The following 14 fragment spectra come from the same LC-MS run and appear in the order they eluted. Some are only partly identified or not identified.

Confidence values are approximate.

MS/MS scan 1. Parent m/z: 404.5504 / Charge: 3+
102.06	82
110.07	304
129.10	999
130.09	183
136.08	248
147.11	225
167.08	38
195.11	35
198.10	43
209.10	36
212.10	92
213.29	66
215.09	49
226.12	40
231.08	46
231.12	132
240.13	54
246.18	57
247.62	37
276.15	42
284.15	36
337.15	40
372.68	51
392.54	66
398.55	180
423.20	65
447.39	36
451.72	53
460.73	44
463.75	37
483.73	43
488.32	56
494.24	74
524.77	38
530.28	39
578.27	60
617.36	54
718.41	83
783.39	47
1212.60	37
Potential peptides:
#1 (fo)-EKHATENKVK: 85%
Modifications: formylation on the N-terminus
Explained intensity: 65%
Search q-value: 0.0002
Neutral mass: 1210.629 Da
Fragment ions: 102.06 -> imm. E, 110.07 -> imm. H, 129.10 -> y1-H2O, 130.09 -> y1-NH3, 147.11 -> y1, 212.10 -> b3(2+), 246.18 -> y2, 247.62 -> b4(2+), 398.55 -> prec-H2O(3+), 423.20 -> b3, 463.75 -> y8(2+), 483.73 -> b8(2+), 488.32 -> y4, 494.24 -> b4, 617.36 -> y5, 718.41 -> y6

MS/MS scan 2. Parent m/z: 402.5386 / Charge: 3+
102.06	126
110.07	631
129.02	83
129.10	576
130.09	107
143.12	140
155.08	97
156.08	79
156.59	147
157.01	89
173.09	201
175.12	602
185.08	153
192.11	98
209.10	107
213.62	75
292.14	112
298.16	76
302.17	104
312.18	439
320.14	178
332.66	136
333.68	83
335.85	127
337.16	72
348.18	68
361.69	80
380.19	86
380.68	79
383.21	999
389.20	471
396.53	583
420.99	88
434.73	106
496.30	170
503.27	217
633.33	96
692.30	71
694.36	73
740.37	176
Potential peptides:
#1 EAHKS(fo)EIAHR: 85%
Modifications: formylation on S5
Explained intensity: 63%
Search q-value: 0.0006
From protein: Albumin (Alb, P07724)
Neutral mass: 1204.594 Da
Fragment ions: 102.06 -> a1, 110.07 -> imm. H, 156.59 -> y2(2+), 173.09 -> a2, 175.12 -> y1, 192.11 -> y3(2+), 209.10 -> AH internal, 312.18 -> y2, 320.14 -> b3-H2O, 335.85 -> y8(3+), 361.69 -> y6-H2O(2+), 383.21 -> y3, 396.53 -> prec-H2O(3+), 434.73 -> y7(2+), 496.30 -> y4, 503.27 -> y8(2+), 692.30 -> b6-H2O, 740.37 -> y6

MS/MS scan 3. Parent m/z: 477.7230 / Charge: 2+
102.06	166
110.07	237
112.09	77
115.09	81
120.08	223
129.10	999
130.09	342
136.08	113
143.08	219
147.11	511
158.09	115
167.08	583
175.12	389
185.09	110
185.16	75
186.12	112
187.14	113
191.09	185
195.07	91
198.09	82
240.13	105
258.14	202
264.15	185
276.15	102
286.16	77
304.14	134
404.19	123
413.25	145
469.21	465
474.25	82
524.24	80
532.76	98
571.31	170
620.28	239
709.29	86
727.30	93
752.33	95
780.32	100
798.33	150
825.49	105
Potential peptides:
#1 RAC(cam)C(pam)FAR: 75%
Neutral mass: 953.431 Da
Fragment ions: 112.09 -> imm. R-NH3, 120.08 -> imm. F, 158.09 -> y1-NH3, 175.12 -> y1, 469.21 -> prec-NH3(2+), 709.29 -> b5, 727.30 -> y5, 752.33 -> a6, 780.32 -> b6, 798.33 -> y6

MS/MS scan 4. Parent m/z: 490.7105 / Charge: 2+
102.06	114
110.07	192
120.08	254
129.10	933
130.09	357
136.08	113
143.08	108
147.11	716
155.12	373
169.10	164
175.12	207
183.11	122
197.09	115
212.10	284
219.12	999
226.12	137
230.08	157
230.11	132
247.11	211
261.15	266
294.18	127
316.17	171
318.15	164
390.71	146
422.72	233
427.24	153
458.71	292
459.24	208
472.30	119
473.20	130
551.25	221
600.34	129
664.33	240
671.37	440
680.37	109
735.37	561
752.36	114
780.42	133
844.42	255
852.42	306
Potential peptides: unassigned
Neutral mass: 979.406 Da

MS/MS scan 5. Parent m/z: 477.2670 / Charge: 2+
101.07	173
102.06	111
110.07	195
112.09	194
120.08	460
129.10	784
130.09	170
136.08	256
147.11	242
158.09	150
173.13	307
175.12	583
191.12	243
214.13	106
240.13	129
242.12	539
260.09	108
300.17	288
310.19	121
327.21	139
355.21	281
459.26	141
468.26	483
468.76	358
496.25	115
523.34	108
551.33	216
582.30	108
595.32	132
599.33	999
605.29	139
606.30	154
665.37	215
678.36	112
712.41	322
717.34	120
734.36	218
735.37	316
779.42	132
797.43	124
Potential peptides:
#1 (fo)-GRIPVNNR: 75%
Neutral mass: 952.519 Da
Fragment ions: 112.09 -> imm. R-NH3, 158.09 -> y1-NH3, 175.12 -> y1, 214.13 -> a2, 242.12 -> b2, 300.17 -> y5(2+), 327.21 -> a3, 355.21 -> b3, 468.26 -> prec-H2O(2+), 468.76 -> prec-NH3(2+), 523.34 -> a5, 551.33 -> b5, 582.30 -> y5-NH3, 599.33 -> y5, 665.37 -> b6, 712.41 -> y6, 779.42 -> b7

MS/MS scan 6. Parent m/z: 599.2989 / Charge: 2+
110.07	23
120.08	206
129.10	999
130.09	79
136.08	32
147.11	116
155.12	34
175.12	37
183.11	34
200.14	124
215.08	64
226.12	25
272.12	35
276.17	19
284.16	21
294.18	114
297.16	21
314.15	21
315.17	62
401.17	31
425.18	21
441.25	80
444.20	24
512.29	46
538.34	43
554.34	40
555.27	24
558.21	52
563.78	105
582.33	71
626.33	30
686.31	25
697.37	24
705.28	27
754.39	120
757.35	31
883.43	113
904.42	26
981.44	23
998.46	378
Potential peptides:
#1 AKDEGANAFFK: 99%
Modifications: none
Explained intensity: 82%
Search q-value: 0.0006
From protein: ADP/ATP translocase 1 (Slc25a4, P48962)
Neutral mass: 1196.583 Da
Fragment ions: 120.08 -> imm. F, 129.10 -> y1-H2O, 130.09 -> y1-NH3, 147.11 -> y1, 183.11 -> b2-NH3, 200.14 -> b2, 276.17 -> y2-H2O, 294.18 -> y2, 297.16 -> b3-H2O, 314.15 -> GANA internal, 315.17 -> b3, 441.25 -> y3, 444.20 -> b4, 512.29 -> y4, 563.78 -> y10(2+), 626.33 -> y5, 686.31 -> b7, 754.39 -> y7, 757.35 -> b8, 883.43 -> y8, 904.42 -> b9, 981.44 -> y9-NH3, 998.46 -> y9

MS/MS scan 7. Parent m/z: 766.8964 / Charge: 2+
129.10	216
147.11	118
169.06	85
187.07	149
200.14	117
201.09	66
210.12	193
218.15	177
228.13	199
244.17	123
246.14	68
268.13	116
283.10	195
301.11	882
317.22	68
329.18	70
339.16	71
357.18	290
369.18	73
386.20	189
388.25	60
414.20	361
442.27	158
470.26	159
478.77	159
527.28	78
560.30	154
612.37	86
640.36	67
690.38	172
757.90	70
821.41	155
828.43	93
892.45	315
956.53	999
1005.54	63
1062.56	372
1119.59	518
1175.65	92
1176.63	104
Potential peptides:
#1 (fo)-SANIYPNFRPTPK: 75%
#2 S(fo)ANIYPNFRPTPK: 15%
Too few site-determining ions to place the modification firmly.
From protein: NADH dehydrogenase [ubiquinone] 1 beta subcomplex subunit 4 (Ndufb4, Q9CQC7)
Neutral mass: 1531.778 Da
Fragment ions (first sequence): 129.10 -> y1-H2O, 147.11 -> y1, 169.06 -> b2-H2O, 187.07 -> b2, 200.14 -> NI-CO internal, 228.13 -> NI internal, 244.17 -> y2, 283.10 -> b3-H2O, 301.11 -> b3, 386.20 -> a4, 414.20 -> b4, 442.27 -> y4, 470.26 -> y8-NH3(2+), 478.77 -> y8(2+), 560.30 -> y9(2+), 956.53 -> y8, 1119.59 -> y9

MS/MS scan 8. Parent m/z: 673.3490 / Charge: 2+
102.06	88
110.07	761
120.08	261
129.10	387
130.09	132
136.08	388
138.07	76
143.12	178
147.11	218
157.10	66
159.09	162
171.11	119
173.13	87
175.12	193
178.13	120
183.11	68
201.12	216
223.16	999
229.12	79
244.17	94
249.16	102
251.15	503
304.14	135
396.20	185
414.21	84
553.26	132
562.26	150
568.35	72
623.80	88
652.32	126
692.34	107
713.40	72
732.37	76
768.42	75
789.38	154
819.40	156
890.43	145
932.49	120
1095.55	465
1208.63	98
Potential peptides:
#1 HIYLSGINS(fo)WK: 85%
Modifications: formylation on S9
Explained intensity: 72%
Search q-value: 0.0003
From protein: Carnitine O-palmitoyltransferase 1, muscle isoform (Cpt1b, Q924X2)
Neutral mass: 1344.683 Da
Fragment ions: 110.07 -> imm. H, 129.10 -> y1-H2O, 130.09 -> y1-NH3, 136.08 -> imm. Y, 143.12 -> GI-CO internal, 147.11 -> y1, 159.09 -> imm. W, 171.11 -> GI internal, 173.13 -> LS-CO internal, 183.11 -> LS-H2O internal, 201.12 -> LS internal, 223.16 -> a2, 251.15 -> b2, 396.20 -> b3-H2O, 414.21 -> b3, 562.26 -> y4, 732.37 -> y6, 819.40 -> y7, 932.49 -> y8, 1095.55 -> y9, 1208.63 -> y10

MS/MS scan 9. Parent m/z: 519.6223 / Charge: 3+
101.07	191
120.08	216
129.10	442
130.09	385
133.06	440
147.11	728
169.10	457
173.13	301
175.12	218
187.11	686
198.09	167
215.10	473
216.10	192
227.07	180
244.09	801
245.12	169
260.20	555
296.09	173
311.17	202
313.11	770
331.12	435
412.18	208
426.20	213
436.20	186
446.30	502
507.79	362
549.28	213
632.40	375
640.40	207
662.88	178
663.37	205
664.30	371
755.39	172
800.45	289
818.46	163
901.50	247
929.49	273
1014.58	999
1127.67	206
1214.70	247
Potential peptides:
#1 VDQSILT(-h2o)GESVSVIK: 75%
#2 VDQSILTGE(-h2o)SVSVIK: 15%
Too few site-determining ions to place the modification firmly.
Neutral mass: 1555.845 Da
Fragment ions (first sequence): 101.07 -> imm. Q, 129.10 -> y1-H2O, 130.09 -> y1-NH3, 147.11 -> y1, 187.11 -> a2, 198.09 -> QS-H2O internal, 215.10 -> b2, 216.10 -> QS internal, 244.09 -> DQ internal, 260.20 -> y2, 313.11 -> DQS-H2O internal, 331.12 -> DQS internal, 412.18 -> b4-H2O, 446.30 -> y4, 507.79 -> y10(2+), 632.40 -> y6, 662.88 -> y13-H2O(2+), 663.37 -> y13-NH3(2+), 800.45 -> y8-H2O, 818.46 -> y8, 901.50 -> y9, 1014.58 -> y10, 1127.67 -> y11, 1214.70 -> y12

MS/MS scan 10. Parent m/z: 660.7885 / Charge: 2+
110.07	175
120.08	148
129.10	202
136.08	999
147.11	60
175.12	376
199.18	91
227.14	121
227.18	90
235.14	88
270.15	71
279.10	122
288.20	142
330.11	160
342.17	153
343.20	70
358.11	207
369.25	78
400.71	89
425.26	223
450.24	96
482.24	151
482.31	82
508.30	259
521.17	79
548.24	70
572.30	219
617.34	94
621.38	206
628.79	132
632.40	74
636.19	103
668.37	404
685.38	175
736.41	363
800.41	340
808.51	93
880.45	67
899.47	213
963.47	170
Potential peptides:
#1 C(pyrocam)DVYDIM(ox)HLR: 70%
Neutral mass: 1319.562 Da
Fragment ions: 110.07 -> imm. H, 136.08 -> imm. Y, 175.12 -> y1, 279.10 -> YD internal, 288.20 -> y2, 330.11 -> a3, 343.20 -> y5(2+), 358.11 -> b3, 400.71 -> y6(2+), 425.26 -> y3, 450.24 -> y7-CH4SO(2+), 482.24 -> y7(2+), 508.30 -> y4-CH4SO, 521.17 -> b4, 572.30 -> y4, 621.38 -> y5-CH4SO, 628.79 -> prec-CH4SO(2+), 636.19 -> b5, 685.38 -> y5, 736.41 -> y6-CH4SO, 800.41 -> y6, 899.47 -> y7-CH4SO, 963.47 -> y7

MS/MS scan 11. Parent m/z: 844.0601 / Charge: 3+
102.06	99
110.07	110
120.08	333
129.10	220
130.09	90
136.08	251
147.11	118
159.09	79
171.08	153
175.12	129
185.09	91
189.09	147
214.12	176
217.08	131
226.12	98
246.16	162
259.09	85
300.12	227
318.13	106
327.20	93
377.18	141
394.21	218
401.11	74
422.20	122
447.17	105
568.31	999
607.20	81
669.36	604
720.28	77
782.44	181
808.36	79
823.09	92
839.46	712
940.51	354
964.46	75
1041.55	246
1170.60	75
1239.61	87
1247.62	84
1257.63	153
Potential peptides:
#1 STEEC(cam)LSYFGVSETTGLTPD(-h2o)QVK: 85%
Modifications: carbamidomethylation on C5 and dehydration on D20
Explained intensity: 77%
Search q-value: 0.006
From protein: Sarcoplasmic/endoplasmic reticulum calcium ATPase 1 (Atp2a1, Q8R429)
Neutral mass: 2529.158 Da
Fragment ions: 102.06 -> imm. E, 120.08 -> imm. F, 129.10 -> y1-H2O, 130.09 -> y1-NH3, 136.08 -> imm. Y, 147.11 -> y1, 171.08 -> b2-H2O, 189.09 -> b2, 217.08 -> SE internal, 259.09 -> EE internal, 300.12 -> b3-H2O, 318.13 -> b3, 422.20 -> PD(-h2o)QV internal, 447.17 -> b4, 568.31 -> y5, 607.20 -> b5, 669.36 -> y6, 720.28 -> b6, 782.44 -> y7, 839.46 -> y8, 940.51 -> y9, 1041.55 -> y10, 1170.60 -> y11, 1239.61 -> y12-H2O, 1257.63 -> y12

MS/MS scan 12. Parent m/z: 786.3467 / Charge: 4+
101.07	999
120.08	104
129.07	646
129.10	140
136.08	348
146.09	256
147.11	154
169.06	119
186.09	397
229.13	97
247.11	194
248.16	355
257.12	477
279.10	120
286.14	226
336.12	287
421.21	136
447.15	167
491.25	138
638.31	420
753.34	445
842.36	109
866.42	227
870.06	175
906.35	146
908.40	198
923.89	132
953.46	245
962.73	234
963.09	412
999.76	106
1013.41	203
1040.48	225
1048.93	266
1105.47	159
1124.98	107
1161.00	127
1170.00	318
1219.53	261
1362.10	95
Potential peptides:
#1 AGQYDGLVELATIC(cam)ALC(cam)NDSSLDFNETK with a calcium ion in place of two protons (+37.947 Da) (unlocalised): 90%
From protein: Sarcoplasmic/endoplasmic reticulum calcium ATPase 1 (Atp2a1, Q8R429)
Neutral mass: 3141.358 Da
Fragment ions: 101.07 -> a2, 120.08 -> imm. F, 129.07 -> b2, 129.10 -> y1-H2O, 136.08 -> imm. Y, 147.11 -> y1, 186.09 -> GQ internal, 229.13 -> a3, 248.16 -> y2, 257.12 -> b3, 279.10 -> YD internal, 286.14 -> DGL internal, 336.12 -> YDG internal, 491.25 -> y4, 638.31 -> y5, 753.34 -> y6, 866.42 -> y7, 906.35 -> y15(2+), 953.46 -> y8, 1013.41 -> y17(2+), 1040.48 -> y9, 1048.93 -> y18(2+), 1105.47 -> y19(2+), 1161.00 -> y20-H2O(2+), 1170.00 -> y20(2+), 1219.53 -> y21(2+), 1362.10 -> y24(2+)

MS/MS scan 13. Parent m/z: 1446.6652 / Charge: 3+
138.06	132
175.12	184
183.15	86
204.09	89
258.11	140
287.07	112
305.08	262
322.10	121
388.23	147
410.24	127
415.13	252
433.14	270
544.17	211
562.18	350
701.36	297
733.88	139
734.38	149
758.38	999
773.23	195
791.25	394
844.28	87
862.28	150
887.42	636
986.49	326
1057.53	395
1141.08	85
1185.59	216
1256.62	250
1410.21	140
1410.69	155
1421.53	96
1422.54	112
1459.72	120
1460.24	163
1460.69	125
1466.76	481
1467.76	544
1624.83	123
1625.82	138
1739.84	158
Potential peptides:
#1 (fo)-EM(ox)QENDASMQNVVFDYLHATAFQGTPLAQAVEGPSENVR: 40%
Neutral mass: 4336.974 Da
Fragment ions: 175.12 -> y1, 258.11 -> QE internal, 287.07 -> b2-H2O, 305.08 -> b2, 388.23 -> y3, 410.24 -> PLAQ internal, 415.13 -> b3-H2O, 433.14 -> b3, 544.17 -> b4-H2O, 562.18 -> b4, 701.36 -> y6, 733.88 -> y14(2+), 734.38 -> y14(2+) M+1, 758.38 -> y7, 773.23 -> b6-H2O, 791.25 -> b6, 844.28 -> b7-H2O, 862.28 -> b7, 887.42 -> y8, 986.49 -> y9, 1057.53 -> y10, 1185.59 -> y11, 1256.62 -> y12, 1421.53 -> b12, 1422.54 -> b12 M+1, 1466.76 -> y14, 1467.76 -> y14 M+1, 1624.83 -> y16, 1625.82 -> y16 M+1

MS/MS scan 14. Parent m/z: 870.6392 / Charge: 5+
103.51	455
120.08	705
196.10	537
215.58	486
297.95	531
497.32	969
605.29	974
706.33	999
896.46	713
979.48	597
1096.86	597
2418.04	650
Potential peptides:
#1 TFLQDQLVSLQVLKFVAADAGEYQC(cam)RVTNEVGSSTC(cam)SAR with an M+1 precursor: 35%
Neutral mass: 4348.160 Da (M+1 peak)
Fragment ions: 120.08 -> imm. F, 605.29 -> b5, 2418.04 -> y22

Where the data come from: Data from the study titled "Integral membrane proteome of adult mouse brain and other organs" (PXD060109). In terms of species, the sample is from Mus musculus. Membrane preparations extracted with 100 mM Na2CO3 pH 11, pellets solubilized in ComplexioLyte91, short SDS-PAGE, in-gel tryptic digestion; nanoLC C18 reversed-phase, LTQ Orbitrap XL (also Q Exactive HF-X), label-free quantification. Experimental condition: genotype: wild type; material: skeletal muscle; extract: integral membrane fraction (carbonate-extracted); time: adult. Digestion: trypsin.